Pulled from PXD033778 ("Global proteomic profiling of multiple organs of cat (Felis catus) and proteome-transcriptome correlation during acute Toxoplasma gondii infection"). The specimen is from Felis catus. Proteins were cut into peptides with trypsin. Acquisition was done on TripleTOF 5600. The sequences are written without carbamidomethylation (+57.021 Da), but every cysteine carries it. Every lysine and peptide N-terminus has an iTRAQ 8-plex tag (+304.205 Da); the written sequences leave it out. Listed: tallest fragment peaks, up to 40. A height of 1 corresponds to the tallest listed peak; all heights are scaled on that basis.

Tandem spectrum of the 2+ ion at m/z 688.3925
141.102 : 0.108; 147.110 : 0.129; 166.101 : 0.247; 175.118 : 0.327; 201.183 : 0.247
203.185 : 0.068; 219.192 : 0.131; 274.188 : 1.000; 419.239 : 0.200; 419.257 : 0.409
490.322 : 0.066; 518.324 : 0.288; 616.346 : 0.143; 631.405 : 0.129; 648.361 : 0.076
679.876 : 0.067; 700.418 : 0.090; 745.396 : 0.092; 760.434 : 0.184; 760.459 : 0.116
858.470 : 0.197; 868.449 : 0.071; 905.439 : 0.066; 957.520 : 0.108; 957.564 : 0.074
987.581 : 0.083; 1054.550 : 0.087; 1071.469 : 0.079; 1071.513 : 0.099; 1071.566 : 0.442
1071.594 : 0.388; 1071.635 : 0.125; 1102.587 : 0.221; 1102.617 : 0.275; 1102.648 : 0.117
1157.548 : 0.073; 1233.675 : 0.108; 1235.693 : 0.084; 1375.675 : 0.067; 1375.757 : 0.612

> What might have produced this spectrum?
NVLELNDVR (99%)

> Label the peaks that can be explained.
274.188 y2
419.257 b1
175.118 y1
518.324 b2
1102.617 b7
858.470 y7
616.346 y5
631.405 b3
760.459 b4
957.520 y8
745.396 y6
987.581 b6
679.876 precursor-NH3(2+)
490.322 a2

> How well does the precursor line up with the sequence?
Calc. m/z 688.3960, error -5.0 ppm.